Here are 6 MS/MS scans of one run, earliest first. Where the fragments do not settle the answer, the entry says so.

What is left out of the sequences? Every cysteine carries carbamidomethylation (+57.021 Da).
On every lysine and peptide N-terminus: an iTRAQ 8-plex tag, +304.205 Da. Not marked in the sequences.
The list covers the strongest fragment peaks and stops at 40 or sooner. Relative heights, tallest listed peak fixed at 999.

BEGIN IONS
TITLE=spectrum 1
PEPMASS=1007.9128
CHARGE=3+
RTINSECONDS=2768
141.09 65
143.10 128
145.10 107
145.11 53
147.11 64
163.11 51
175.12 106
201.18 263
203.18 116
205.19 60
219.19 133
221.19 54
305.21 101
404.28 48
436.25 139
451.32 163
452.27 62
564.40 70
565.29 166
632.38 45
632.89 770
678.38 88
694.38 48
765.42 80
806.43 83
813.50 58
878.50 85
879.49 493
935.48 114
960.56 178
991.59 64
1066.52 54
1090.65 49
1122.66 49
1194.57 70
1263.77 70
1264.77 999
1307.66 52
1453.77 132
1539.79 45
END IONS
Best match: VMPFVAMIKENLEKM[Oxidation]GPR isolated at M+3
Assignment confidence: 0.30
Next best: VMPFVAMIKENLEKMGP[Oxidation]R isolated at M+3 (prob. 0.10)
Peak identities for the first candidate: 175.12 y1, 878.50 b5, 991.59 b12 2+, 813.50 b9 2+, 404.28 b1, 632.38 b3

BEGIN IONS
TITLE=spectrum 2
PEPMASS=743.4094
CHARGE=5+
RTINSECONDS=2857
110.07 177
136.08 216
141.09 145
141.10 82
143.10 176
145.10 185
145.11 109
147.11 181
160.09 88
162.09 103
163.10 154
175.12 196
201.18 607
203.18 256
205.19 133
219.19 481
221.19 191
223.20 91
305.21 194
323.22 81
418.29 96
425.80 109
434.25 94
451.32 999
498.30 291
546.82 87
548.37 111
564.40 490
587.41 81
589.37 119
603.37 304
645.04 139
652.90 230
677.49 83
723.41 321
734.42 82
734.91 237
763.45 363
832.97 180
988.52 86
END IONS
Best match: EKEPIVGSTDYGKDEDSAEALLK isolated at M+2
Assignment confidence: 0.90
Source protein: Spectrin alpha chain, non-erythrocytic 1 (SPTAN1, Q13813); Residues: 908-930; Species: Homo sapiens; Order taken from the database: K2-E3, G7-D10, Y11-E19
Peak identities: 451.32 y1, 564.40 y2, 603.37 b5 2+, 498.30 b3 2+, 652.90 b6 2+, 136.08 immonium Y, 305.21 intact tag, 832.97 b10 2+, 434.25 b1, 546.82 b4 2+, 988.52 b19 3+, 677.49 y3

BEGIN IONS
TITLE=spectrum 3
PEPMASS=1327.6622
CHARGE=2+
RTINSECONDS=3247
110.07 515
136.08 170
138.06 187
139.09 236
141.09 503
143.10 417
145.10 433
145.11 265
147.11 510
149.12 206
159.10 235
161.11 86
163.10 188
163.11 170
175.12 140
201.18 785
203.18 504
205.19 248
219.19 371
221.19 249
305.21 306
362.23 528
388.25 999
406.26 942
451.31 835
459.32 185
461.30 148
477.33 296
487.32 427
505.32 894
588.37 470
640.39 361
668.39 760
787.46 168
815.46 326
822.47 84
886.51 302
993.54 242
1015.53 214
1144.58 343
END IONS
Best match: TVYFAEEVQCEGNSFHK isolated at M+1
Assignment confidence: 0.98
Source protein: Cysteine and glycine-rich protein 1 (CSRP1, P21291); Residues: 16-32; Species: Homo sapiens; Order taken from the database: A5-E6, V8-E11, G12-N13, S14-F15
Peak identities: 406.26 b1, 505.32 b2, 451.31 y1, 668.39 b3, 110.07 immonium H, 588.37 y2, 487.32 b2-H2O, 640.39 a3, 1144.58 b7, 815.46 b4, 305.21 intact tag, 477.33 a2, 993.54 y6, 1015.53 b6, 136.08 immonium Y, 787.46 a4, 822.47 y4

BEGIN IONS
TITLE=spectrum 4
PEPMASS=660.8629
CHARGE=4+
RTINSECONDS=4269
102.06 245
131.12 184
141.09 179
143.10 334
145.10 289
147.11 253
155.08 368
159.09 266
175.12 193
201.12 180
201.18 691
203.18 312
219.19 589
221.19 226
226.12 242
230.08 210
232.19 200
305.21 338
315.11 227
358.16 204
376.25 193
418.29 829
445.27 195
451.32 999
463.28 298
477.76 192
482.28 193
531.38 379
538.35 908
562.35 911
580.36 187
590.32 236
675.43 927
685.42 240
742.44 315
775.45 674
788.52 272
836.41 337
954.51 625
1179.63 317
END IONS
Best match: GTVLLADNVICPGAPDFLAHVR isolated at M+1
Assignment confidence: 0.85
Source protein: Catechol O-methyltransferase (COMT, P21964); Residues: 213-234; Species: Homo sapiens; Order taken from the database: G1-T2, A6-C11, P12-A14, P15-D16, F17-L18, A19-V21
Peak identities: 675.43 b4, 562.35 b3, 954.51 y8, 1179.63 y11, 742.44 y6, 463.28 b2, 788.52 b5, 226.12 int(PGA), 590.32 y11 2+, 315.11 int(CPG), 445.27 b2-H2O, 482.28 y4, 175.12 y1, 477.76 y8 2+

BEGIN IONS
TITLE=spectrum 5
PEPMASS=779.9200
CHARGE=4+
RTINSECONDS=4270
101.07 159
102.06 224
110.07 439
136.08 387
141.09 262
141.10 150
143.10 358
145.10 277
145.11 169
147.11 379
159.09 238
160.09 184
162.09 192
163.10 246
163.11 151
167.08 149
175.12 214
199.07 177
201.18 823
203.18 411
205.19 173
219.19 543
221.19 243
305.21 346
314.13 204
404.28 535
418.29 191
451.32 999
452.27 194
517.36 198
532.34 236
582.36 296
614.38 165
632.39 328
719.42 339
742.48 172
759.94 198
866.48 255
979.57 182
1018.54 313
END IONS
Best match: VLDTSESVTM[Oxidation]QSPTDILLFHMK
Assignment confidence: 0.85
Precursor mass error: +3.7 ppm; Source protein: Collagen alpha-2(VI) chain (COL6A2, P12110); Residues: 50-71; Species: Homo sapiens; Order taken from the database: T4-S12, P13-L17
Peak identities: 451.32 y1, 404.28 b1, 110.07 immonium H, 305.21 intact tag, 719.42 y3, 632.39 b3, 1018.54 b7-H2O, 582.36 y2, 866.48 y4, 102.06 immonium E, 314.13 int(PTD), 759.94 y10 2+, 517.36 b2, 979.57 y5, 614.38 b3-H2O, 101.07 immonium Q

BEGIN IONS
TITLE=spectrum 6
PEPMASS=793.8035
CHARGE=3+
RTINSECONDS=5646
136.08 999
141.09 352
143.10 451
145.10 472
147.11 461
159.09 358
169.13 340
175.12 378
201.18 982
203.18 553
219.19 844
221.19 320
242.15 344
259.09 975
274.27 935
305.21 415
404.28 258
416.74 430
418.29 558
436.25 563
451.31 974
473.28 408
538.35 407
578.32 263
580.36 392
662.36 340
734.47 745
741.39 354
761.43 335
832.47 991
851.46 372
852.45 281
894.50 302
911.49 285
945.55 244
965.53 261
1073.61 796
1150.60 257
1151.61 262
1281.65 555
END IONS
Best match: LEDVALQILLACPVSK isolated at M+2
Assignment confidence: 0.99
Source protein: Leucine-rich PPR motif-containing protein, mitochondrial (LRPPRC, P42704); Residues: 350-365; Species: Homo sapiens; Order taken from the database: E2-D3, P13-V14
Peak identities: 832.47 b5, 451.31 y1, 1073.61 b7, 734.47 y4, 418.29 b1, 538.35 y2, 662.36 b3, 761.43 b4, 894.50 y5, 965.53 y6, 945.55 b6

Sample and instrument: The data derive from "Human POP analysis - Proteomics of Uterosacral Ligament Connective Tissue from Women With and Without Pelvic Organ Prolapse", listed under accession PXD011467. Source organism: Homo sapiens. Sample details: material: uterosacral ligament connective tissue. Proteolysis: trypsin. Measured on Q Exactive.